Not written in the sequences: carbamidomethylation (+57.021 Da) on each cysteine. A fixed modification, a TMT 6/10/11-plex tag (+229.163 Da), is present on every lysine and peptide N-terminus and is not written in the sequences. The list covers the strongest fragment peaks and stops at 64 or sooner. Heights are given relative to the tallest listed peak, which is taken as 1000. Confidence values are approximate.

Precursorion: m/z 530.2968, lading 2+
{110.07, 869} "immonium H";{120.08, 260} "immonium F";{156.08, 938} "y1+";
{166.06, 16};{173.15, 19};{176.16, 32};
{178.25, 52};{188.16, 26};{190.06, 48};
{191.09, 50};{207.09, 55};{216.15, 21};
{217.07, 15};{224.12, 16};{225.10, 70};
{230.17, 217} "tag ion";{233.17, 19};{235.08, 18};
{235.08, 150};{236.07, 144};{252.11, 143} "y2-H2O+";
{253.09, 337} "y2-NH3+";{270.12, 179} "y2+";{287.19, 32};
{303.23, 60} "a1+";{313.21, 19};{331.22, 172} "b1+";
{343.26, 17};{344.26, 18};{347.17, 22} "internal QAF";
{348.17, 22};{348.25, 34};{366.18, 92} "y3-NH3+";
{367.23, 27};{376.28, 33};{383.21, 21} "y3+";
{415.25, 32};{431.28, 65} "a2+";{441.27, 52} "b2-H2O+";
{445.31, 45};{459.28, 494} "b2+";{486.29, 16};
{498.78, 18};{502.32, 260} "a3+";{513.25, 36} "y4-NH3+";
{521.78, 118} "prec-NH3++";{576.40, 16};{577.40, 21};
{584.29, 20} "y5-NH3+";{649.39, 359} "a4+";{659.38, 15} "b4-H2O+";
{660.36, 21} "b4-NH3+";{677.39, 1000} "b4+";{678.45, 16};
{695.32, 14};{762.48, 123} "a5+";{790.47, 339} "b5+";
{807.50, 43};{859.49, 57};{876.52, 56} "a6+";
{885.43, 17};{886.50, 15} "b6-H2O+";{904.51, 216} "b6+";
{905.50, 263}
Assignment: TQAFLNH (confidence 95%)
Mods: only the fixed ones
Chemical formula: C45[13C]4H75N12[15N]O13
Precursor mass error: +7.4 ppm
Protein's organism: Desulfitobacterium hafniense
Precursor neutral mass: 1058.579 Da

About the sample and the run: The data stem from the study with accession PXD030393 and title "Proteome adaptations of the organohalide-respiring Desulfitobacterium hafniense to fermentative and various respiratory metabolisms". Material from Desulfitobacterium hafniense DCB-2 was analysed. Sample conditions: strain: DCB-2; material: cells; extract: OFF-Gel peptide fraction; fraction: 10. Proteins were proteolysed with trypsin. Fragmentation: HCD; instrument: Orbitrap Fusion Lumos.